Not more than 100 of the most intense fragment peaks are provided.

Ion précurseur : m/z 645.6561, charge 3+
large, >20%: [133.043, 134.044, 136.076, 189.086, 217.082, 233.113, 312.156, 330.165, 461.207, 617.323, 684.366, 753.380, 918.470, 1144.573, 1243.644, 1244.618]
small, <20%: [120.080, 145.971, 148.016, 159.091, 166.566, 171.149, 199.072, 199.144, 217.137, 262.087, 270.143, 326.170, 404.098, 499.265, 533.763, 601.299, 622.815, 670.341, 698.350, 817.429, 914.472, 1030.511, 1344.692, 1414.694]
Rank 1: DTLMISRTPEVTC[Carbamidomethyl]VVVD
Certainty: almost certain, 99%
PTMs: carbamidomethylation on C13 | Share of listed intensity explained: 64% | Backbone bonds with an ion: 10 of 16 | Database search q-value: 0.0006 | Order not fixed by the main ion series: D1-T2, I5-R7, P9-E10, C13-V15
Labelled peaks: 133.043 -> immonium C(cam), 134.044 -> y1, 171.149 -> internal VV-CO, 189.086 -> a2, 199.072 -> b2-H2O, 199.144 -> internal VV, 217.082 -> b2, 233.113 -> y2, 262.087 -> internal TC[Carbamidomethyl], 312.156 -> b3-H2O, 326.170 -> internal PEV, 330.165 -> b3, 461.207 -> b4, 499.265 -> b9-H2O++, 817.429 -> b7, 918.470 -> b8, 1144.573 -> b10, 1243.644 -> b11, 1344.692 -> b12

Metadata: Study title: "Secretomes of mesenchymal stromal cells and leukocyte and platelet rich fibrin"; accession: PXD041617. This one is from Homo sapiens. The enzyme used for digestion was trypsin. Precursors were fragmented using HCD; instrument: LTQ Orbitrap Elite.